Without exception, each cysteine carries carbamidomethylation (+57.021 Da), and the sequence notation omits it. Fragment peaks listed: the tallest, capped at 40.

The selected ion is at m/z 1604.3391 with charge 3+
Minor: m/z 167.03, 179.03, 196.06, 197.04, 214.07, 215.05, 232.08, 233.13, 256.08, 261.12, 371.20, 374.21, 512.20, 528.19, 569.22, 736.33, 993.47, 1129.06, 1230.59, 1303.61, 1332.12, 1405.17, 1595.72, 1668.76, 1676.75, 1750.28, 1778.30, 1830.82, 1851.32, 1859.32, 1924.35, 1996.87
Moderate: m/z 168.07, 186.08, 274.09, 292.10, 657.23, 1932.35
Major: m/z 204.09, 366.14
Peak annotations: nothing assigned
Top candidate: no peptide assigned

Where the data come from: The protease used was trypsin. Fragment ions were generated by HCD.